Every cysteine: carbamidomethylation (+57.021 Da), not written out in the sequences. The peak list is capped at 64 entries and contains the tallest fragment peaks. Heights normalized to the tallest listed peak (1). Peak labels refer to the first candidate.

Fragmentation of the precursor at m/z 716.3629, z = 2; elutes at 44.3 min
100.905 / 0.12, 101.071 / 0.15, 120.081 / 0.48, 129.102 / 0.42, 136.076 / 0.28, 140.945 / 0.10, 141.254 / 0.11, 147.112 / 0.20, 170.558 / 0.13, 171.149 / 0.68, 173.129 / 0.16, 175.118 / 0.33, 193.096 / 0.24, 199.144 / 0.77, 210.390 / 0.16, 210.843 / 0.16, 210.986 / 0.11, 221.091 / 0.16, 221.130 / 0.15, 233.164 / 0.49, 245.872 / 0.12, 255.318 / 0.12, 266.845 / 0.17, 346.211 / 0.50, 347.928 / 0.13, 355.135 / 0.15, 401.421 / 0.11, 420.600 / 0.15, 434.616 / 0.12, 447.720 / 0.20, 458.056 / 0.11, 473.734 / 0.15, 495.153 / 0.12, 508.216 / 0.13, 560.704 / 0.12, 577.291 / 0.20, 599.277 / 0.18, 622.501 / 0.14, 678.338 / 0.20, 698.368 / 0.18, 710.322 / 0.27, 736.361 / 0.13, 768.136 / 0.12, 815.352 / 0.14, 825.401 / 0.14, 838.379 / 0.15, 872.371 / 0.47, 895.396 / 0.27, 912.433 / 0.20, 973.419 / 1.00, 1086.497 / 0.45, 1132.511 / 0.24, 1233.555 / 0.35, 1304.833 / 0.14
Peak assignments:
147.112	y1 +K
599.277	y5
815.352	y7 +TD
872.371	y8 +G
973.419	y9 +T
1086.497	y10 +I
199.144	b2 +VV
346.211	b3 +F
129.102	y1-H2O
171.149	a2
120.081	immonium F
Suggested sequence: VVFITGTDEHGEK
Confidence: secure, 99%
Mods: none
Formula: C63H98N16O22
Theoretical neutral mass: 1430.7042 Da
Backbone bonds with an ion: 7 of 12
Order not shown by the fragments: T7-D8, E9-E12

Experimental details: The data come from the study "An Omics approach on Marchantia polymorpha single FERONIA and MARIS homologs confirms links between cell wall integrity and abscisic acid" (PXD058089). The sample was prepared from Marchantia polymorpha. Recorded for this sample: run type: fraction series; material: thallus with rhizoids; pooled conditions: Tak-1, Tak-2, Mpfer-1, Mpmri-1; extract: strong cation exchange fractionation; fraction: SCX fraction 6. The proteins underwent trypsin digestion. Mass spectrometer Q Exactive Plus, fragmentation HCD.